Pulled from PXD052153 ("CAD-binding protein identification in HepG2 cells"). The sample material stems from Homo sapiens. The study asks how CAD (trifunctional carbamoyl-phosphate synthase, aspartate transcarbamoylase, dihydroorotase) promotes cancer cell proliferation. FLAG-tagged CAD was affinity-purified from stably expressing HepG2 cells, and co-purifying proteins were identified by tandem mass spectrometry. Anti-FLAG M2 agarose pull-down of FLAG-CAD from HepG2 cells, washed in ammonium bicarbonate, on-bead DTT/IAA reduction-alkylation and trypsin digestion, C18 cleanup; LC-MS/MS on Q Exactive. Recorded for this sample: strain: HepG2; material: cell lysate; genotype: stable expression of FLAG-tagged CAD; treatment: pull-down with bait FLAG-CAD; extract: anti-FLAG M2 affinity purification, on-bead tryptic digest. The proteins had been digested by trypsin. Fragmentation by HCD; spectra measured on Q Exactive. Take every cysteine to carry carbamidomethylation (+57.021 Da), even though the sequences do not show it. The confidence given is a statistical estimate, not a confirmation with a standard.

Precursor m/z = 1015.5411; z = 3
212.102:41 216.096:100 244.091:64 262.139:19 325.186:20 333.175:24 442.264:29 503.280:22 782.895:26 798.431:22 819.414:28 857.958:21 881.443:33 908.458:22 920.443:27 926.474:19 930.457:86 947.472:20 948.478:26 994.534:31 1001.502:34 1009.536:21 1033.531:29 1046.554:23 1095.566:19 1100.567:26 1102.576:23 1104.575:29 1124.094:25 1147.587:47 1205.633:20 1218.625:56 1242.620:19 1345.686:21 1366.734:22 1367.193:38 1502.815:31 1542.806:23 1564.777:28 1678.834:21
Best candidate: no reliable match
Measured neutral mass: 3043.601 Da